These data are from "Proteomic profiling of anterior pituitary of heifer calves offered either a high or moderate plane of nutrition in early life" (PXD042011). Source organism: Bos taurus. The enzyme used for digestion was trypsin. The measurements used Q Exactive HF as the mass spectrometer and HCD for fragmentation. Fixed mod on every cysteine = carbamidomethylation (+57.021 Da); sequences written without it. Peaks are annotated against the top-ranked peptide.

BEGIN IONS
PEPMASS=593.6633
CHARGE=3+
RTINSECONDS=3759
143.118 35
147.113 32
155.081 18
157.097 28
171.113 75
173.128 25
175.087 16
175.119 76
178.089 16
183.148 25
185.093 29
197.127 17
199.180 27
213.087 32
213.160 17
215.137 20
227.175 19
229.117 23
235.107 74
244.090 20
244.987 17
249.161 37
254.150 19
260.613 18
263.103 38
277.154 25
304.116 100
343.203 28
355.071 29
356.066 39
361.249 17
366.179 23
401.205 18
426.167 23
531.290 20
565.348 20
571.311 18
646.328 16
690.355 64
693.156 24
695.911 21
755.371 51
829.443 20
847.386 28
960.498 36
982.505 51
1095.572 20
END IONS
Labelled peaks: 175.119 -> y1 +R | 531.290 -> y5 | 755.371 -> y7 +SH | 982.505 -> y9 +VQ | 171.113 -> b2 +VA | 343.203 -> b4 +AT | 571.311 -> b6 +VE | 143.118 -> a2 | 401.205 -> internal ATVE
Sequences that fit:
* VAATVELIVQSHAGLDR, firm, 99%
Mods: none; Chemical formula: C77H131N23O25; Monoisotopic mass: 1777.9686 Da; Mass error: -0.3 ppm; Explained intensity: 26%; Source protein: Fatty acid synthase (FASN, Q71SP7); Taxon: Bos taurus